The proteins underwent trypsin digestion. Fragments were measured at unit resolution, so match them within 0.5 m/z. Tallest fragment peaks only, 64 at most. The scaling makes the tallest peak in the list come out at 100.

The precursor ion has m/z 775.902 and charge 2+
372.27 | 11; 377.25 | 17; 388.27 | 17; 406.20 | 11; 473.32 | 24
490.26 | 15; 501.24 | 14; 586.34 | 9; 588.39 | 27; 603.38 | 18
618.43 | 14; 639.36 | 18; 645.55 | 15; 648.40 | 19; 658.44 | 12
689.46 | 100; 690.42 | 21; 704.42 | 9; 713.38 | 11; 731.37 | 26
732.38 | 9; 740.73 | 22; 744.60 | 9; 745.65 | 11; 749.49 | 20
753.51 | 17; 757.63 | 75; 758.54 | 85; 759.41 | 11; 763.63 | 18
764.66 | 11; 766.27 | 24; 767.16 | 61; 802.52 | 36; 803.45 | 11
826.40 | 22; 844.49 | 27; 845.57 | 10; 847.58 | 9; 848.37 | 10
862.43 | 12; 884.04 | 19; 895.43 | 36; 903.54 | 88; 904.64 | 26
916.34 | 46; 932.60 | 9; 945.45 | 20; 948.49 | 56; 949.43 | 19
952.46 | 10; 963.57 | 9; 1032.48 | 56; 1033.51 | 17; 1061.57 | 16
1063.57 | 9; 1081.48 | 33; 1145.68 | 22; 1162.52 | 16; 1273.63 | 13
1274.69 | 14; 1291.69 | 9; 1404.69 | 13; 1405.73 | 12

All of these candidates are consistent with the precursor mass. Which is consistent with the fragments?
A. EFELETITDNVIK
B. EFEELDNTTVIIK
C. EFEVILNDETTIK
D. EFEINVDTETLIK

EFELETITDNVIK, listed as A. For the b and y ions, the match counts are 15 for A, 8 for B, 8 for C and 11 for D.

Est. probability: 99%
Fragment ions: 388.27 is b3-H2O | 406.20 is b3 | 473.32 is y4 | 501.24 is b4-H2O | 588.39 is y5 | 648.40 is b5 | 689.46 is y6 | 690.42 is y6 M+1 | 731.37 is b6-H2O | 732.38 is b6-H2O M+1 | 749.49 is b6 | 767.16 is prec-H2O²⁺ | 802.52 is y7 | 803.45 is y7 M+1 | 844.49 is b7-H2O | 845.57 is b7-H2O M+1 | 862.43 is b7 | 903.54 is y8 | 904.64 is y8 M+1 | 945.45 is b8-H2O | 963.57 is b8 | 1032.48 is y9 | 1033.51 is y9 M+1 | 1145.68 is y10 | 1273.63 is b11-H2O | 1274.69 is y11 | 1291.69 is b11 | 1404.69 is b12 | 1405.73 is b12 M+1